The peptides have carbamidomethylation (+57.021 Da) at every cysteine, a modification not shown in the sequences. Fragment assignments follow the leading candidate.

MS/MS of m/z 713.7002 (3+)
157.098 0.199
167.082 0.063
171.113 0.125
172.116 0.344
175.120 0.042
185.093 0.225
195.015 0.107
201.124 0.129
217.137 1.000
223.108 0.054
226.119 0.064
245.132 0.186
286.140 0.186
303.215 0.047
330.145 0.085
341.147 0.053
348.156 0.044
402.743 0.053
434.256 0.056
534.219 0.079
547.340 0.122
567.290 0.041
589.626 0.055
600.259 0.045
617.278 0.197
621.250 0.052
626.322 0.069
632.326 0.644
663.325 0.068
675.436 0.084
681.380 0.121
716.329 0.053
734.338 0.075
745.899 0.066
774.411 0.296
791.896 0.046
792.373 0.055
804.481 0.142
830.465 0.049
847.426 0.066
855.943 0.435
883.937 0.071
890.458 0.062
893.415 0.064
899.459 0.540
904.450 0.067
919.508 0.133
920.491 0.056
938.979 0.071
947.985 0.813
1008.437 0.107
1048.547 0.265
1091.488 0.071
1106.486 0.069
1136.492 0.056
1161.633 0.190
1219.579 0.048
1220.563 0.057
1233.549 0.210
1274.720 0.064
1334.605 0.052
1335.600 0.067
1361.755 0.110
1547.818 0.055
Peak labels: 217.137 is a2; 947.985 is y16²⁺; 632.326 is y16³⁺; 899.459 is y15²⁺; 855.943 is y14²⁺; 774.411 is y13²⁺; 1048.547 is y8; 185.093 is int. PS; 157.098 is int. PS-CO; 1161.633 is y9; 245.132 is b2; 804.481 is y6; 919.508 is y7; 201.124 is int. SL; 547.340 is y4; 681.380 is y11²⁺; 1361.755 is y11; 330.145 is int. PSY-H2O; 675.436 is y5; 534.219 is int. PSYGE; 938.979 is y16-H2O²⁺; 847.426 is y14-NH3²⁺; 745.899 is y12²⁺; 1274.720 is y10; 167.082 is int. PS-H2O; 890.458 is y15-H2O²⁺; 434.256 is y3; 1547.818 is y13; 402.743 is y6²⁺; 621.250 is int. PSYGES; 303.215 is y2; 348.156 is int. PSY
Candidates, best first:
  MIPSYGESLIEDEKLMRK, probability 99%
Modified residues: none | Chemical formula: C93H155N23O30S2 | Calculated mass: 2138.0752 Da | Share of listed intensity explained: 70% | Cleavages seen: 15 of 17 | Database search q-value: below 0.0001 | Species: Staphylococcus aureus

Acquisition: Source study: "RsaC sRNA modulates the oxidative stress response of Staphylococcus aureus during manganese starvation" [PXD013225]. Derived from Staphylococcus aureus. enzyme=trypsin.